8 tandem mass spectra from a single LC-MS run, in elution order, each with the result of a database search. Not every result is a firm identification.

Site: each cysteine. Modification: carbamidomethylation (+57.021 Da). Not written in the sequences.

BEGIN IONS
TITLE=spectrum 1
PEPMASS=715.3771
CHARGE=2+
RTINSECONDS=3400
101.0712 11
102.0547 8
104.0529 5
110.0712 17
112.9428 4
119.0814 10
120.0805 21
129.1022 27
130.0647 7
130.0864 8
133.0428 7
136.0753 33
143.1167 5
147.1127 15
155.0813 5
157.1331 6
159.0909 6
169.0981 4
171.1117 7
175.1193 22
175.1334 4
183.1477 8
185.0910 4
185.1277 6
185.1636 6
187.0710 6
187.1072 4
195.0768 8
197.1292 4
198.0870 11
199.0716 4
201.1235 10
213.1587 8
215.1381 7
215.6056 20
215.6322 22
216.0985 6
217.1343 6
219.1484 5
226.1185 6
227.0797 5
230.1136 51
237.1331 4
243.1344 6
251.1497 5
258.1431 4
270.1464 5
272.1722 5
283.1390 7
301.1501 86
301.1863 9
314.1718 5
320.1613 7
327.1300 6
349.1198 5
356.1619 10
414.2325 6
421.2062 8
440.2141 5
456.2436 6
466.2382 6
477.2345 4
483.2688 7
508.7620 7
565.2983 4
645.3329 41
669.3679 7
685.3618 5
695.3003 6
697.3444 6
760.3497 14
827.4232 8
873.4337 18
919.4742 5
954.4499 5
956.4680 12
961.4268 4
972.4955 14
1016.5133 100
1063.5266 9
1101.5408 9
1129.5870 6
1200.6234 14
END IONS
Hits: no reliable match

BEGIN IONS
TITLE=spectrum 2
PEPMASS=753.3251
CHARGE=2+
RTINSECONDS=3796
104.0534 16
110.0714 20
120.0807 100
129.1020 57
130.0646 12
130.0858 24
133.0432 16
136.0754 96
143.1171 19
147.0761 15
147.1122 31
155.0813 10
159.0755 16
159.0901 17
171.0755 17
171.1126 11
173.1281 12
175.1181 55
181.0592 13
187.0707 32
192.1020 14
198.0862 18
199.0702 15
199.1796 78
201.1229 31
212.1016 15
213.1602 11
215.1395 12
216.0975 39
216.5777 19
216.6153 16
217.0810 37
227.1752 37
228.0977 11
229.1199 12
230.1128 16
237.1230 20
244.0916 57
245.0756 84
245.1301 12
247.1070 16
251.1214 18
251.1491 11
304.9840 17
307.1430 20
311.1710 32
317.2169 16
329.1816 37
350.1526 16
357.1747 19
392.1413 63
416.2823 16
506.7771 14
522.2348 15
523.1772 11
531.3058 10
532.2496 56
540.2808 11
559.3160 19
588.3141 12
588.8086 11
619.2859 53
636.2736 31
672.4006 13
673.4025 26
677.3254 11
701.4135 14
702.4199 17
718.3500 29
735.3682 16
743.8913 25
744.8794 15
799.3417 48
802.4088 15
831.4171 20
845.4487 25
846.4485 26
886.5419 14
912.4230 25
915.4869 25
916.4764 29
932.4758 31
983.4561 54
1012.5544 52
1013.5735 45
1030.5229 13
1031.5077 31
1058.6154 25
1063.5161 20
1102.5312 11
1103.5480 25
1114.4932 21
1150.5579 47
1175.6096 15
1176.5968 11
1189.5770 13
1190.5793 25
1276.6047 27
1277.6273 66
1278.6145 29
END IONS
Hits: unassigned

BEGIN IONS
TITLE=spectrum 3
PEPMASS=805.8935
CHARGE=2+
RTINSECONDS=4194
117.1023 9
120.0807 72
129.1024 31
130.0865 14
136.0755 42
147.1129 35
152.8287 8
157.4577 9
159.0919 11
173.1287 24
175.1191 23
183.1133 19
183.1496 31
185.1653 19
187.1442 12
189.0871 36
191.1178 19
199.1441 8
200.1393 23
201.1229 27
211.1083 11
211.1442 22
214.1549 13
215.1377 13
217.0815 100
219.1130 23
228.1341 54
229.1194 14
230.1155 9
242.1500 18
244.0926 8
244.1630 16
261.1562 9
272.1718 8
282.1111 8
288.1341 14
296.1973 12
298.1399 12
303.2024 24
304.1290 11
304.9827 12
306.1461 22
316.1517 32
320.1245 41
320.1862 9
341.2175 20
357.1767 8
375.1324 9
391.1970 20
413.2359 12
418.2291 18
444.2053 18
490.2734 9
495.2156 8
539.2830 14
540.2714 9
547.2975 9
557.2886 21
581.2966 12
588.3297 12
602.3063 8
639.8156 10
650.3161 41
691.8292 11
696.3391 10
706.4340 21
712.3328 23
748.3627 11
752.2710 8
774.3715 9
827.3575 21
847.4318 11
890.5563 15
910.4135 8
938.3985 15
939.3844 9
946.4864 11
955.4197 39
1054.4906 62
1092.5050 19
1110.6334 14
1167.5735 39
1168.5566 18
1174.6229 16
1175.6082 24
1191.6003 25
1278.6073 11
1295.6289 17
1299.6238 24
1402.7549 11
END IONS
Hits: {"SEVQLVQDMYN[+0.9840]GVK": "very strong, 99%"}
Cleavages seen: 11 of 13 | Residues the ladder does not order: S1-E2, G12-V13
Interpreted peaks:
129.1024 y1-H2O+
130.0865 y1-NH3+
136.0755 immonium Y
147.1129 y1+
189.0871 a2+
217.0815 b2+
298.1399 b3-H2O+
303.2024 y3+
316.1517 b3+
341.2175 int(VQL)
357.1767 int(EVQ)
375.1324 int(QDM)
418.2291 y4+
444.2053 b4+
539.2830 b5-H2O+
540.2714 b5-NH3+
557.2886 b5+
581.2966 y5+
712.3328 y6+
827.3575 y7+
938.3985 y8-NH3+
955.4197 y8+
1054.4906 y9+
1167.5735 y10+
1278.6073 y11-NH3+
1295.6289 y11+

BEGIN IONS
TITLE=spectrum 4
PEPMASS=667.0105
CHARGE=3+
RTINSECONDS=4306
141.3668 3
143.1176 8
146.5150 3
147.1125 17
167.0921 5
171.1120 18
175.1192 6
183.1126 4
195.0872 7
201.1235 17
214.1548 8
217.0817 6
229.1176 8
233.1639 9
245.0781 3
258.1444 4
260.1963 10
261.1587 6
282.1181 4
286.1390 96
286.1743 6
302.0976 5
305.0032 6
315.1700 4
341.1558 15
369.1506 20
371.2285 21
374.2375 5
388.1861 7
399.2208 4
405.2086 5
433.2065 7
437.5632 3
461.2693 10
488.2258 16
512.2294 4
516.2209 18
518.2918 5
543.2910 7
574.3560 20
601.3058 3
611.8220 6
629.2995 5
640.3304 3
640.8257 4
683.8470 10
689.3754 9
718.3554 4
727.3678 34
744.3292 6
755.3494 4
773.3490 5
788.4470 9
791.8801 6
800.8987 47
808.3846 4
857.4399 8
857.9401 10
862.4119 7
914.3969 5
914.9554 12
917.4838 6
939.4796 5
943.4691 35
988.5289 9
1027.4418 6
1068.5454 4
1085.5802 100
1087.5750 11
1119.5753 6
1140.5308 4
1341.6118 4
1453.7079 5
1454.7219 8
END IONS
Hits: unassigned

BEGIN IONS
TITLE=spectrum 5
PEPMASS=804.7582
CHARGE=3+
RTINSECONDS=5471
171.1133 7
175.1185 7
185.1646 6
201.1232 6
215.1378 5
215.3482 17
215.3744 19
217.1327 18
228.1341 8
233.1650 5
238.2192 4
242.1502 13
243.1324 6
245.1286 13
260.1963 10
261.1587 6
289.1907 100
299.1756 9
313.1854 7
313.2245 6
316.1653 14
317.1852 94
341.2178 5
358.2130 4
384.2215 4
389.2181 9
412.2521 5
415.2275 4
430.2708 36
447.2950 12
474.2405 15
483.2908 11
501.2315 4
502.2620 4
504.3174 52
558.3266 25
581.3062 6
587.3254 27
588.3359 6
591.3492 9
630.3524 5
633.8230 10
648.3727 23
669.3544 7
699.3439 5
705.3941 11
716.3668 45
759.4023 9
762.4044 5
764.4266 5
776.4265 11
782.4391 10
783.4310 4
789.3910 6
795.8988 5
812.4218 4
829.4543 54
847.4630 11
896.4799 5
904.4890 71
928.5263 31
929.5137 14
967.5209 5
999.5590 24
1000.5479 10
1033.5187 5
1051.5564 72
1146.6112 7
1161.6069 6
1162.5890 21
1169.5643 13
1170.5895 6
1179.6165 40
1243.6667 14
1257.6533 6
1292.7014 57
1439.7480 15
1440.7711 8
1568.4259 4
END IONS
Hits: {"AVGLAAADIGGASDPFAVIE[+14.0157]VNNAR": "very weak, 25%"}
Interpreted peaks:
171.1133 b2+
175.1185 y1+
228.1341 b3+
242.1502 int(GLA)
313.1854 int(GLAA)
313.2245 a4+
316.1653 int(PFA)
341.2178 b4+
412.2521 b5+
415.2275 y7++
474.2405 y4+
483.2908 b6+
669.3544 b8+
699.3439 y6-NH3+
716.3668 y6+
764.4266 b9-H2O+
782.4391 b9+
812.4218 y7-NH3+
829.4543 y7+
896.4799 b11+
928.5263 y8+
967.5209 b12+
999.5590 y9+
1146.6112 y10+
1162.5890 y24-NH3++
1169.5643 b14+
1243.6667 y11+

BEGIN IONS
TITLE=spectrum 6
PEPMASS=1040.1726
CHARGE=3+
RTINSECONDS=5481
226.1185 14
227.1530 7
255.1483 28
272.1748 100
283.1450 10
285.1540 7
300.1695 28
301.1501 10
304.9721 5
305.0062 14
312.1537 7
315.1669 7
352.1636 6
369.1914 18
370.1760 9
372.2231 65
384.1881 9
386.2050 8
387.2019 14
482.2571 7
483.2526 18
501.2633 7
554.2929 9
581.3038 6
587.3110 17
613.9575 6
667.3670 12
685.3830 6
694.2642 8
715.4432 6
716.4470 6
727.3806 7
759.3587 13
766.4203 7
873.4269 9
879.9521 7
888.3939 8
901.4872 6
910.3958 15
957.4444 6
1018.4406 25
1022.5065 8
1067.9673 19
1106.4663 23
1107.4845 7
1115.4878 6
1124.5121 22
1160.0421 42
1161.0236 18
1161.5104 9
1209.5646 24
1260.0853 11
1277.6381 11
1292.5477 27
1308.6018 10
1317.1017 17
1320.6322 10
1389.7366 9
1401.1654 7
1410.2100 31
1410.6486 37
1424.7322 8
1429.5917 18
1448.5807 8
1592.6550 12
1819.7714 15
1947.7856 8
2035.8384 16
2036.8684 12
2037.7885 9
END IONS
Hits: {"WISVN[+0.9840]TVALVTDAAVFHWSMEGDSQPQK picked at isotope +1": "strong, 85%", "WISVNTVALVTDAAVFHWSMEGDSQPQK picked at isotope +2": "very weak, 5%"}
Either deamidation, or the instrument picked a heavier isotope.
Cleavages seen: 9 of 27 | Residues the ladder does not order: W1-I2, V4-F16, S19-M20, G22-D23, S24-Q25, P26-K28
Interpreted peaks, taking the likeliest candidate:
272.1748 a2+
285.1540 y5-H2O++
300.1695 b2+
369.1914 b3-H2O+
372.2231 y3+
387.2019 b3+
483.2526 y4-NH3+
587.3110 y5+
759.3587 y7+
888.3939 y8+
1106.4663 y10+
1292.5477 y11+
1401.1654 y26-NH3++
1424.7322 b14-H2O+
1429.5917 y12+

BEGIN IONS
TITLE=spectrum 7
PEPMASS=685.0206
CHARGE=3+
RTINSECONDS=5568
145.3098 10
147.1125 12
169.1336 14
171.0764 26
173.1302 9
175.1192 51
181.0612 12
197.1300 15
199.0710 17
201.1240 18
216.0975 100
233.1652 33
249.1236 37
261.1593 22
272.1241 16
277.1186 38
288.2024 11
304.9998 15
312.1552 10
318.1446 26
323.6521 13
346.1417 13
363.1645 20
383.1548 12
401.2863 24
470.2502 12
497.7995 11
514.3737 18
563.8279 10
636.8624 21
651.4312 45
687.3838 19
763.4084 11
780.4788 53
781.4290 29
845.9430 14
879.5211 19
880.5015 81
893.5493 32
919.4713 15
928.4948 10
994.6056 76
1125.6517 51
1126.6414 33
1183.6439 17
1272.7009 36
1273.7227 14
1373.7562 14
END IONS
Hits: {"TNFESTTFMTLEHIIIR": "moderate, 75%"}
Interpreted peaks:
175.1192 y1+
199.0710 b2-NH3+
216.0975 b2+
249.1236 int(TF)
277.1186 int(FE)
288.2024 y2+
346.1417 b3-NH3+
363.1645 b3+
401.2863 y3+
497.7995 y8++
514.3737 y4+
636.8624 y10++
651.4312 y5+
687.3838 y11++
780.4788 y6+
781.4290 y13++
845.9430 y14++
893.5493 y7+
919.4713 y15++
994.6056 y8+
1125.6517 y9+
1272.7009 y10+
1373.7562 y11+

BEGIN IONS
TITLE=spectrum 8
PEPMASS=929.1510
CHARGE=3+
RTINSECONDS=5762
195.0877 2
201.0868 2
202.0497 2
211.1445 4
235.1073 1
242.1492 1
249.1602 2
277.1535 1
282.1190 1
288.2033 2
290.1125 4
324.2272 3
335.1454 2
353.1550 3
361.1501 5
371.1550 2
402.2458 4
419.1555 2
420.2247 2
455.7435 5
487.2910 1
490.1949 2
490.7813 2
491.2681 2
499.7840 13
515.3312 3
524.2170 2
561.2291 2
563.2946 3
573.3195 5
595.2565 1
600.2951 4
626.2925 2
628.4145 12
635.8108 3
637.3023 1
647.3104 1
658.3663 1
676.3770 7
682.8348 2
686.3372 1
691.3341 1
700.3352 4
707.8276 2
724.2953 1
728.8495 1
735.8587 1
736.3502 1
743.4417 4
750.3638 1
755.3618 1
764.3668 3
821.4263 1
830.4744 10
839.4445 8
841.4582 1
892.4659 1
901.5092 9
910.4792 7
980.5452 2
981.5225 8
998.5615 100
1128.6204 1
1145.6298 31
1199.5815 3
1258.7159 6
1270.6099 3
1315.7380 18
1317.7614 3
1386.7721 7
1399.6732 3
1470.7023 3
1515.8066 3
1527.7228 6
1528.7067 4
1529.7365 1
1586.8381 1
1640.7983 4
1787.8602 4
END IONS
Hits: {"GHSAPILYAAW[+31.9898]AEAGLFPASDLLNLR": "strong, 90%"}
Cleavages seen: 22 of 25 | Residues the ladder does not order: G1-H2, P5-I6, L25-R26
Interpreted peaks:
195.0877 b2+
201.0868 int(AE)
211.1445 int(PI)
235.1073 int(YA)
242.1492 int(AGL)
249.1602 int(LY-CO)
277.1535 int(LY)
282.1190 b3+
288.2033 y2+
290.1125 int(AW[+31.9898])
324.2272 int(PIL)
335.1454 b4-H2O+
353.1550 b4+
361.1501 int(AAW[+31.9898])
371.1550 int(PASD)
402.2458 y3+
419.1555 int(W[+31.9898]AE)
420.2247 b8++
455.7435 b9++
487.2910 int(PILY)
490.1949 int(AW[+31.9898]AE)
490.7813 y9-H2O++
499.7840 y9++
515.3312 y4+
524.2170 int(YAAW[+31.9898])
563.2946 b6+
573.3195 y10++
600.2951 b11++
628.4145 y5+
635.8108 b12++
658.3663 y12++
676.3770 b7+
691.3341 b13-H2O++
700.3352 b13++
735.8587 b14++
743.4417 y6+
755.3618 b15-H2O++
764.3668 b15++
821.4263 b8-H2O+
830.4744 y7+
839.4445 b8+
892.4659 b9-H2O+
901.5092 y8+
910.4792 b9+
980.5452 y9-H2O+
981.5225 b10+
998.5615 y9+
1145.6298 y10+
1199.5815 b11+
1258.7159 y11+
1270.6099 b12+
1315.7380 y12+
1386.7721 y13+
1399.6732 b13+
1470.7023 b14+
1515.8066 y14+
1527.7228 b15+
1586.8381 y15+
1640.7983 b16+
1787.8602 b17+

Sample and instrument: Enzymatic digestion was performed using trypsin. Spectra were acquired by HCD fragmentation; the instrument was Q Exactive HF-X.